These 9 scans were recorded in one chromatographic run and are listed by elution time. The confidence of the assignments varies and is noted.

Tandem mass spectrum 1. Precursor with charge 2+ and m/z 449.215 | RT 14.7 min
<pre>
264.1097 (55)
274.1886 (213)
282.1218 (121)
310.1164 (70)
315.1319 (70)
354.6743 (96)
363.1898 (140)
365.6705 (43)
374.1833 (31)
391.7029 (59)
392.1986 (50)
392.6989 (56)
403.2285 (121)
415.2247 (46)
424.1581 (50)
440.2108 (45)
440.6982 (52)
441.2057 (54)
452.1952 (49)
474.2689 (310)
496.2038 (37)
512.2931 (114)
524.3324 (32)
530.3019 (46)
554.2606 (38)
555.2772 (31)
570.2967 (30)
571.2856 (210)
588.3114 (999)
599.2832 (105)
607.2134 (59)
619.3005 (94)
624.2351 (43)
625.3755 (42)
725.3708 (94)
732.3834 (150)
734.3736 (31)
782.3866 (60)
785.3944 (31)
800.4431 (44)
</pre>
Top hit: MEYAEVR
Certainty: outside chance
Peaks accounted for:
  274.1886 y2
  403.2285 y3
  424.1581 b3
  440.2108 parent-H2O++
  440.6982 parent-NH3++
  474.2689 y4
  624.2351 b5

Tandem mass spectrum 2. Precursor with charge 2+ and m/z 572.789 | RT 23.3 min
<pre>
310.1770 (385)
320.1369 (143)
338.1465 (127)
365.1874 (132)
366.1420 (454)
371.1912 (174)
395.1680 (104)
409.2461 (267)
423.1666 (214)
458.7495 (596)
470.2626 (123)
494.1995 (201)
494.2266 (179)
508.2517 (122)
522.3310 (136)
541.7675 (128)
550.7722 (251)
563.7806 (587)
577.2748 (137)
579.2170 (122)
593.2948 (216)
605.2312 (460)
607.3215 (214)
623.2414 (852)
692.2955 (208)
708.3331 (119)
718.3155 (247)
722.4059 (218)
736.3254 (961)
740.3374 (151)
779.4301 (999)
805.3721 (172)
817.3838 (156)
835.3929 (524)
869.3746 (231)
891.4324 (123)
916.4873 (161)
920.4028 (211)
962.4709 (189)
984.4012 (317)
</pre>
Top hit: no peptide assigned

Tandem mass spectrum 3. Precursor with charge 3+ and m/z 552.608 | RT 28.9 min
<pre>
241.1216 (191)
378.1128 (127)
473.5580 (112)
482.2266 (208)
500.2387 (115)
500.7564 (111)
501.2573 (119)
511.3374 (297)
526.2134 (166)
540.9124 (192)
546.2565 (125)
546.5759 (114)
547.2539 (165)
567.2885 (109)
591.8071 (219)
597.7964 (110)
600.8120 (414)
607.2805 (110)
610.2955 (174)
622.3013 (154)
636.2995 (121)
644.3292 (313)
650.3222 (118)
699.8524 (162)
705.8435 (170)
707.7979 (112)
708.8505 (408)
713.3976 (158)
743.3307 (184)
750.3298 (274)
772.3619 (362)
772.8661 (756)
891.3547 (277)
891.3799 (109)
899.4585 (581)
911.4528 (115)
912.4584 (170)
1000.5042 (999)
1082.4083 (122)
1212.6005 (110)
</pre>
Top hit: none found

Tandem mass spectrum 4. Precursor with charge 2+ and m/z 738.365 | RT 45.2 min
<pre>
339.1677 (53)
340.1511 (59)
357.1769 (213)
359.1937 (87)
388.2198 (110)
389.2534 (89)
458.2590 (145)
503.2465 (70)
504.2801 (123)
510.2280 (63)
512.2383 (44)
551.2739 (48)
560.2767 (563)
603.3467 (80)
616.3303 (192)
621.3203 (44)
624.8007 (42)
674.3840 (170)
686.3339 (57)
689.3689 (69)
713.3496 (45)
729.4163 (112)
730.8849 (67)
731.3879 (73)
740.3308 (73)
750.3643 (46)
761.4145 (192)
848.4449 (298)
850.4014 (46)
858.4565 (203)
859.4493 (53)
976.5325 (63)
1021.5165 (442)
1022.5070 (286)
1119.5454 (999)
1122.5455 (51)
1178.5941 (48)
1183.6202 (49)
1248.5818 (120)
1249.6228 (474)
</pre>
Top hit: NLEPC[Propionamide]SSAVDTLR
Certainty: secure
Peaks accounted for:
  339.1677 b3-H2O
  340.1511 b3-NH3
  357.1769 b3
  389.2534 y3
  504.2801 y4
  551.2739 y10-H2O++
  560.2767 y10++
  603.3467 y5
  624.8007 y11++
  674.3840 y6
  761.4145 y7
  848.4449 y8
  1022.5070 y9
  1119.5454 y10
  1248.5818 y11

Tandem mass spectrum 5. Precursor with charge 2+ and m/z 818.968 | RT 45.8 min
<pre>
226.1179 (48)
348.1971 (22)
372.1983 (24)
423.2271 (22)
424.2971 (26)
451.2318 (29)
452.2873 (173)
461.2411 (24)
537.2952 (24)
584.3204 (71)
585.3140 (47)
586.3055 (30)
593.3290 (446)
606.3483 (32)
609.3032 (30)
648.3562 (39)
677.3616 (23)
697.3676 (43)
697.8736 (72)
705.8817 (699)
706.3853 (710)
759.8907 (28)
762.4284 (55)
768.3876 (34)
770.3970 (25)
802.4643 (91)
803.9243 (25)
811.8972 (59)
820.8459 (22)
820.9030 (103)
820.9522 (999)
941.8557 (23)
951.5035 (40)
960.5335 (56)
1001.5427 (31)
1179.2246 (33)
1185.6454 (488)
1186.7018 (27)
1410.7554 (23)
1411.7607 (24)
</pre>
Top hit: ILPQPQGTPVSTTVAK
Certainty: probable
Peaks accounted for:
  226.1179 int PQ
  451.2318 int PQPQ
  452.2873 b4
  584.3204 y12-H2O++
  593.3290 y12++
  606.3483 y6
  648.3562 y13-H2O++
  697.3676 y14-NH3++
  697.8736 y14-NH3++ isotope
  705.8817 y14++
  706.3853 y14++ isotope
  762.4284 y15++
  802.4643 y8
  960.5335 y10
  1185.6454 y12
  1410.7554 y14
  1411.7607 y14 isotope

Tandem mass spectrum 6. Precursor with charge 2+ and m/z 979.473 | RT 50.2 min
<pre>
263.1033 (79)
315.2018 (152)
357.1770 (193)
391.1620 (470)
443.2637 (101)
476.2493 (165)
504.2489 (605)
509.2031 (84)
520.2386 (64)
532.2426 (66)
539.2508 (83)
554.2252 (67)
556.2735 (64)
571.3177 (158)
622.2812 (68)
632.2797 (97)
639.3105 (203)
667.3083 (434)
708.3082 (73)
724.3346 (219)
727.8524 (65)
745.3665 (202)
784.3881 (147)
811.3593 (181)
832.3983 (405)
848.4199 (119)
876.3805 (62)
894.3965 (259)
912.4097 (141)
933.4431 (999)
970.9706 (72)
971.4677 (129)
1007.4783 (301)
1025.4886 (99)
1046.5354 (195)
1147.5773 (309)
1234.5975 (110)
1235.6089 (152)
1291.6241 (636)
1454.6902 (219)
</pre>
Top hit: FDQLYGSTITSC[Propionamide]QQAPK
Certainty: secure
Peaks accounted for:
  263.1033 b2
  315.2018 y3
  357.1770 int DQL
  391.1620 b3
  443.2637 y4
  476.2493 a4
  504.2489 b4
  520.2386 int DQLY
  571.3177 y5
  639.3105 a5
  667.3083 b5
  724.3346 b6
  727.8524 y13++
  745.3665 y6
  784.3881 y14++
  811.3593 b7
  832.3983 y7
  848.4199 y15++
  894.3965 b8-H2O
  912.4097 b8
  933.4431 y8
  970.9706 parent-NH3++
  971.4677 parent-NH3++ isotope
  1007.4783 b9-H2O
  1025.4886 b9
  1046.5354 y9
  1147.5773 y10
  1234.5975 y11
  1235.6089 y11 isotope
  1291.6241 y12
  1454.6902 y13

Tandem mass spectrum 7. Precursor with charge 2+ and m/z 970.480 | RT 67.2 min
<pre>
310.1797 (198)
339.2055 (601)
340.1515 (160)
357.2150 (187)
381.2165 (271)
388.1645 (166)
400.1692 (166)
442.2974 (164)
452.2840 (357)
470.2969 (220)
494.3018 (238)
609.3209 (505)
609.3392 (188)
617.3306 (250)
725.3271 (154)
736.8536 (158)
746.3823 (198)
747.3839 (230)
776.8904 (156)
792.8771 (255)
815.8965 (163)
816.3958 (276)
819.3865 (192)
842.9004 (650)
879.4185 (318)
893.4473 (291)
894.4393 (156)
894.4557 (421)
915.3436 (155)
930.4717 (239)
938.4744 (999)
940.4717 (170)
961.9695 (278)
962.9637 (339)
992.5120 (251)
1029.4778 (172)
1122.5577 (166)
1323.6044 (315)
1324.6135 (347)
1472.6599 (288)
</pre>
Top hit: AIATLM[Oxidation]SDEVFHDIAYK
Certainty: secure
Peaks accounted for:
  310.1797 y2
  339.2055 b4-H2O
  357.2150 b4
  381.2165 y3
  452.2840 b5-H2O
  470.2969 b5
  494.3018 y4
  609.3209 y5
  617.3306 b6
  746.3823 y6
  815.8965 b15++
  816.3958 b15++ isotope
  819.3865 b8
  842.9004 y14++
  893.4473 y7
  938.4744 parent-CH4SO++
  961.9695 parent-NH3++
  992.5120 y8
  1029.4778 b10-H2O
  1323.6044 y11
  1324.6135 y11 isotope

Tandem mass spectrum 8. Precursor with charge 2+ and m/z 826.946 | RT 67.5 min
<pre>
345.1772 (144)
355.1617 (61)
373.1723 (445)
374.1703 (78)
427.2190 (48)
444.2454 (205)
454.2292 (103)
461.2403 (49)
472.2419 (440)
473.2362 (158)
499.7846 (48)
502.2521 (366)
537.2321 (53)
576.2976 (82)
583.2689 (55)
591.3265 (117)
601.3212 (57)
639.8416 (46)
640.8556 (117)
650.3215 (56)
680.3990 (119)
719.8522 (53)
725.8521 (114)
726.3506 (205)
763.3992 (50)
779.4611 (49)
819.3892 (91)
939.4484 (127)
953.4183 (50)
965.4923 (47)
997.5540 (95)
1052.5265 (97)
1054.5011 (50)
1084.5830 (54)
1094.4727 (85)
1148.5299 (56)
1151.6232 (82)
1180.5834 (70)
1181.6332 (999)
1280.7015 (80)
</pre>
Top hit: SEGVVPSPVSLVPEEK
Certainty: probable
Peaks accounted for:
  345.1772 a4
  355.1617 b4-H2O
  373.1723 b4
  444.2454 a5
  454.2292 b5-H2O
  472.2419 b5
  502.2521 y4
  591.3265 y11++
  601.3212 y5
  640.8556 y12++
  997.5540 y9
  1084.5830 y10
  1151.6232 b12
  1181.6332 y11
  1280.7015 y12

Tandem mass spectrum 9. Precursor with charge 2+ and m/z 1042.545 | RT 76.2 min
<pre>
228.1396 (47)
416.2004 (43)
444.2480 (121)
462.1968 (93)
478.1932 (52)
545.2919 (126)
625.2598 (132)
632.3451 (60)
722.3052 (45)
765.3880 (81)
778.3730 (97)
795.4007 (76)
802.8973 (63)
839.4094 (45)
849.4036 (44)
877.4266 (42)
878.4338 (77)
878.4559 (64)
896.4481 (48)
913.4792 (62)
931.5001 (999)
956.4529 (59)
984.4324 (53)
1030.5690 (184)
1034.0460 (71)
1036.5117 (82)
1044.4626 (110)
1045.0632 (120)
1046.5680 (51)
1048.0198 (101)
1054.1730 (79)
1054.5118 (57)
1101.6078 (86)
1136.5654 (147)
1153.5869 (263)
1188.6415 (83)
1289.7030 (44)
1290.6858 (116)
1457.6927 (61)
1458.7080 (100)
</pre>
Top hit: LYIQNYTSAVPGTC[Propionamide]LTIR
Certainty: probable
Peaks accounted for:
  632.3451 b5
  778.3730 b6-NH3
  795.4007 b6
  839.4094 y15-NH3++
  878.4338 b7-H2O
  896.4481 b7
  931.5001 y8
  1030.5690 y9
  1036.5117 b9-H2O
  1054.5118 b9
  1101.6078 y10
  1136.5654 b10-NH3
  1153.5869 b10
  1188.6415 y11

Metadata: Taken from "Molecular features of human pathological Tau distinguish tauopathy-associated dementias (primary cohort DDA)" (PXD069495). Material from Homo sapiens was analysed. Sample details: material: cerebral cortex; clinical group: chronic traumatic encephalopathy; extract: sarkosyl-insoluble fraction. Enzyme used for proteolysis: trypsin. Run on timsTOF Pro.